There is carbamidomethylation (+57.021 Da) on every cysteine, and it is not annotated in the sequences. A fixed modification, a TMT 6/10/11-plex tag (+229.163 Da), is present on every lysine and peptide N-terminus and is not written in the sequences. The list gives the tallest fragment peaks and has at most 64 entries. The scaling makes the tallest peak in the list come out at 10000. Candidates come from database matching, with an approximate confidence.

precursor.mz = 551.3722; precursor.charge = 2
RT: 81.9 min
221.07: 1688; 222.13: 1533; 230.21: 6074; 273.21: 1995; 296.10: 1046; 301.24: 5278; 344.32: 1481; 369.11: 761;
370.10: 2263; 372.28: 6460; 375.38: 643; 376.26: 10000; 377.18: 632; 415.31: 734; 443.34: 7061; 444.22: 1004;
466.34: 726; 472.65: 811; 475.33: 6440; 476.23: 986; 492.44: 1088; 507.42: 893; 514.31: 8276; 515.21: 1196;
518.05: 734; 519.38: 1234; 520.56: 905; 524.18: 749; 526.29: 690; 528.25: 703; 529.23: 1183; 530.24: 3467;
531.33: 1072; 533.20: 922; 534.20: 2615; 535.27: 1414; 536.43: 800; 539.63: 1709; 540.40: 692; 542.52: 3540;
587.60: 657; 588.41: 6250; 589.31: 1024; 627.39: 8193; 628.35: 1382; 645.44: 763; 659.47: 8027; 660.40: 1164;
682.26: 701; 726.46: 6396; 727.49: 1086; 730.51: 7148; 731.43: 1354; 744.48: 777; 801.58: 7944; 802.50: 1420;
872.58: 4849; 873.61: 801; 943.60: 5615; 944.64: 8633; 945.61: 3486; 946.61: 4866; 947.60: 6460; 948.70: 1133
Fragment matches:
376.26 y1 +K
475.33 y2 +V
588.41 y3 +L
659.47 y4 +A
730.51 y5 +A
801.58 y6 +A
301.24 b1 +A
372.28 b2 +A
443.34 b3 +A
514.31 b4 +A
627.39 b5 +L
726.46 b6 +V
273.21 a1
344.32 a2
415.31 a3
542.52 precursor-H2O++
377.18 y1 isotope
444.22 b3 isotope
476.23 y2 isotope
515.21 b4 isotope
589.31 y3 isotope
628.35 b5 isotope
660.40 y4 isotope
727.49 b6 isotope
731.43 y5 isotope
802.50 y6 isotope
Candidates, best first:
  AAAALVK, 99%
Modified residues: only the fixed ones | Molecular formula: C45[13C]8H94N10[15N]2O12 | Mass error: -2.2 ppm | Matched intensity: 59% | Bonds covered: 6 of 6 | Source protein: Inactive rhomboid protein 1 (Rhbdf1, Q6PIX5) | Location: 218-224 | Residues the ladder does not order: none

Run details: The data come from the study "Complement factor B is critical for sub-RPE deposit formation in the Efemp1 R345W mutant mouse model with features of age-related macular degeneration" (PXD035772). Source organism: Mus musculus. Digestion protease: trypsin. The measurements used Orbitrap Fusion Lumos as the mass spectrometer and CID for fragmentation. Fragment m/z values are accurate only to about 0.5.